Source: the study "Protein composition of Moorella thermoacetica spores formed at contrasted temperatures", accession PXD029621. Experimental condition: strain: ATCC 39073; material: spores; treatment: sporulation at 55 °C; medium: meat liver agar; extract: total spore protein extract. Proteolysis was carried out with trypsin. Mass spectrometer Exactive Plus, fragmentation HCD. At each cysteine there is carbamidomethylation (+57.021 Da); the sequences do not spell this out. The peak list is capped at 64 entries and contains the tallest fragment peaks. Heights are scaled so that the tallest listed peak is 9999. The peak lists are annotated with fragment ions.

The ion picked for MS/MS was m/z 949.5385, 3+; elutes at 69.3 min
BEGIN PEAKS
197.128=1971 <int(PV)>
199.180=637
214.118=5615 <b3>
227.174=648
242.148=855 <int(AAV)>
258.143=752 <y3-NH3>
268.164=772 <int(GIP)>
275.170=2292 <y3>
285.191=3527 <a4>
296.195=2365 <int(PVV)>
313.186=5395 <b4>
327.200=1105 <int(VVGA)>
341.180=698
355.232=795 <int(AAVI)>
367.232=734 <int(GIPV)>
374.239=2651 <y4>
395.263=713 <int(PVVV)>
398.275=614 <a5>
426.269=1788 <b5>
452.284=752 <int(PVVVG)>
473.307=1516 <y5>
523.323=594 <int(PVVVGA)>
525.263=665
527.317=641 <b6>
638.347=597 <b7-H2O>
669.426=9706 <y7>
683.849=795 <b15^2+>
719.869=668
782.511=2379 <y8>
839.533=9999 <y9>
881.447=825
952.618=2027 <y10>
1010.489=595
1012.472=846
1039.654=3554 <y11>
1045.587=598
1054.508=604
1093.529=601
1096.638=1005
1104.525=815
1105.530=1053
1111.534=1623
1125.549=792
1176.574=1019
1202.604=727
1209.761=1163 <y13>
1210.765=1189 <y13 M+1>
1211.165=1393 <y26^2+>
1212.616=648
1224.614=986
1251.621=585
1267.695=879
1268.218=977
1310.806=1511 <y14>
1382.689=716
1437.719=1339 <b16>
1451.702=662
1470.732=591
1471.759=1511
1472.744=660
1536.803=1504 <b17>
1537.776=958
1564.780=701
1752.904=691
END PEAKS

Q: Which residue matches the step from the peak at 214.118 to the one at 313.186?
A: The match is valine (V): gap 99.068, residue mass 99.068.

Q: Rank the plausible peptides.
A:
* AAAVITETGGLSSHAAVTGLSLGIPVVVGAK [very strong]

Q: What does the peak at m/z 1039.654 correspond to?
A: For m/z 1039.654, the assignment is y11: the last 11 residues (SLGIPVVVGAK), charge 1+.

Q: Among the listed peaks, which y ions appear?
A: y3, y4, y5, y7, y8, y9, y10, y11, y13, y14 and y26.